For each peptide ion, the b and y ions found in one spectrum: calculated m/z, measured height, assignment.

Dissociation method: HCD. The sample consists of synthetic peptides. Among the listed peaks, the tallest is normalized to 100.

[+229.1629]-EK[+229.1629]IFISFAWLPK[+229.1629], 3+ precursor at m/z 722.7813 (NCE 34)
237.168|7 "y2++"
358.739|3 "b2++"
376.276|17 "y1+"
415.281|7 "b3++"
473.328|100 "y2+"
488.815|24 "b4++"
545.357|18 "b5++"
586.413|15 "y3+"
588.873|29 "b6++"
662.407|30 "b7++"
697.926|63 "b8++"
772.492|9 "y4+"
790.966|10 "b9++"
843.529|4 "y5+"
847.508|6 "b10++"
976.623|5 "b4+"
990.597|2 "y6+"
1077.629|3 "y7+"
1089.707|4 "b5+"
1176.739|3 "b6+"
1323.808|2 "b7+"
1394.845|9 "b8+"

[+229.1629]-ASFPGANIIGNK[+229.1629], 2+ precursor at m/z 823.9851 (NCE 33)
301.207|43 "b1+"
376.276|28 "y1+"
388.239|67 "b2+"
490.319|14 "y2+"
508.309|6 "y8++"
535.308|100 "b3+"
547.340|70 "y3+"
556.835|20 "y9++"
630.369|5 "y10++"
632.361|3 "b4+"
660.424|30 "y4+"
689.382|6 "b5+"
760.419|9 "b6+"
773.508|9 "y5+"
874.462|15 "b7+"
887.551|10 "y6+"
958.588|4 "y7+"
987.546|14 "b8+"
1015.610|6 "y8+"
1100.630|12 "b9+"
1112.662|52 "y9+"
1157.652|3 "b10+"
1259.731|6 "y10+"
1271.695|4 "b11+"
1346.763|8 "y11+"

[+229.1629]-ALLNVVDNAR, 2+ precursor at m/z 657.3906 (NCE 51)
175.119|78 "y1+"
246.156|14 "y2+"
301.207|100 "b1+"
360.199|55 "y3+"
414.291|86 "b2+"
475.226|5 "y4+"
527.375|54 "b3+"
574.294|3 "y5+"
641.418|76 "b4+"
673.363|3 "y6+"
740.487|9 "b5+"
787.406|2 "y7+"
900.490|1 "y8+"

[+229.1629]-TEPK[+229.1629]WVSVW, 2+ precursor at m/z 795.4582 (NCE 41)
205.097|16 "y1+"
304.166|4 "y2+"
331.218|46 "b1+"
457.789|45 "b4++"
460.260|100 "b2+"
550.829|63 "b5++"
557.313|7 "b3+"
600.363|45 "b6++"
643.879|41 "b7++"
693.413|4 "b8++"
914.571|13 "b4+"
1033.603|2 "y6+"
1100.651|6 "b5+"
1130.656|15 "y7+"
1199.719|3 "b6+"
1259.699|1 "y8+"
1286.751|2 "b7+"

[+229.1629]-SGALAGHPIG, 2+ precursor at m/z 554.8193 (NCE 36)
189.123|8 "y2+"
286.176|64 "y3+"
317.202|2 "b1+"
374.224|2 "b2+"
412.235|45 "b7++"
423.235|1 "y4+"
445.261|14 "b3+"
460.761|10 "b8++"
517.303|5 "b9++"
558.345|23 "b4+"
629.382|29 "b5+"
686.403|100 "b6+"
823.462|31 "b7+"

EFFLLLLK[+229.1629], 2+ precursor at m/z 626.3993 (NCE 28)
277.118|31 "b2+"
376.276|80 "y1+"
424.187|38 "b3+"
489.360|97 "y2+"
537.271|20 "b4+"
602.444|100 "y3+"
650.355|17 "b5+"
715.528|64 "y4+"
763.439|6 "b6+"
828.612|20 "y5+"
876.523|4 "b7+"
975.680|5 "y6+"

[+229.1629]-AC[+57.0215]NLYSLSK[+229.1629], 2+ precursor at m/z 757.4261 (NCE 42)
301.207|93 "b1+"
376.276|55 "y1+"
461.238|55 "b2+"
463.308|64 "y2+"
575.281|100 "b3+"
576.392|22 "y3+"
663.424|39 "y4+"
688.365|57 "b4+"
826.487|24 "y5+"
851.428|37 "b5+"
938.460|28 "b6+"
939.571|4 "y6+"
1051.544|5 "b7+"
1053.614|4 "y7+"
1138.576|3 "b8+"
1213.645|3 "y8+"

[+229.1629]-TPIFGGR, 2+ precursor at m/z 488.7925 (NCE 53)
175.119|60 "y1+"
232.140|10 "y2+"
289.162|19 "y3+"
331.218|100 "b1+"
428.271|4 "b2+"
436.230|16 "y4+"
541.355|16 "b3+"
549.314|7 "y5+"
646.367|13 "y6+"

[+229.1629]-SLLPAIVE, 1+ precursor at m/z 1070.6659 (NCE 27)
317.202|3 "b1+"
430.286|16 "b2+"
528.303|12 "y5+"
543.370|100 "b3+"
640.423|3 "b4+"
641.387|3 "y6+"
711.460|20 "b5+"
824.544|43 "b6+"
923.613|33 "b7+"

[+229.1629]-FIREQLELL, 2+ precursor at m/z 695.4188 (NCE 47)
132.102|24 "y1+"
245.186|17 "y2+"
377.239|100 "b1+"
388.237|31 "b4++"
452.266|46 "b5++"
490.323|86 "b2+"
508.808|11 "b6++"
573.329|29 "b7++"
646.424|6 "b3+"
775.466|41 "b4+"
900.515|6 "y7+"
903.525|10 "b5+"
1013.599|4 "y8+"
1016.609|5 "b6+"
1145.652|5 "b7+"

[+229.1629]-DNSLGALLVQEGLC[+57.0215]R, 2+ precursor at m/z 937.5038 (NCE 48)
175.119|67 "y1+"
335.150|16 "y2+"
345.197|100 "b1+"
448.234|5 "y3+"
459.240|48 "b2+"
505.255|44 "y4+"
546.272|55 "b3+"
634.298|5 "y5+"
659.356|23 "b4+"
716.378|74 "b5+"
762.356|4 "y6+"
787.415|80 "b6+"
861.425|4 "y7+"
900.499|25 "b7+"
974.509|3 "y8+"
1013.583|7 "b8+"
1087.593|2 "y9+"
1158.630|1 "y10+"
1215.651|2 "y11+"

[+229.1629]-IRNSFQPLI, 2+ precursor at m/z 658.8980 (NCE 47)
132.102|13 "y1+"
245.186|43 "y2+"
342.239|13 "y3+"
343.254|73 "b1+"
350.719|64 "b4++"
424.253|40 "b5++"
487.775|4 "y8++"
488.282|100 "b6++"
499.355|21 "b2+"
536.809|19 "b7++"
613.398|10 "b3+"
700.430|31 "b4+"
818.441|9 "y7+"
847.499|75 "b5+"
974.542|4 "y8+"
975.557|38 "b6+"

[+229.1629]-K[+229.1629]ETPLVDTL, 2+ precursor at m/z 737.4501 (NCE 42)
132.102|7 "y1+"
233.150|17 "y2+"
348.177|1 "y3+"
457.789|14 "b4++"
514.331|100 "b5++"
563.865|18 "b6++"
587.428|14 "b1+"
621.379|69 "b7++"
657.382|2 "y6+"
671.903|2 "b8++"
716.471|18 "b2+"
817.518|13 "b3+"
914.571|1 "b4+"
1027.655|9 "b5+"
1126.724|2 "b6+"
1241.751|3 "b7+"

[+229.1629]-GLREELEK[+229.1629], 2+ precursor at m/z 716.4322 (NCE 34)
287.192|8 "b1+"
376.276|100 "y1+"
400.276|12 "b2+"
505.318|18 "y2+"
516.798|12 "y6++"
528.798|13 "b7++"
556.377|29 "b3+"
573.340|8 "y7++"
618.402|44 "y3+"
685.419|23 "b4+"
747.445|21 "y4+"
814.462|35 "b5+"
876.488|25 "y5+"
927.546|5 "b6+"
1056.589|38 "b7+"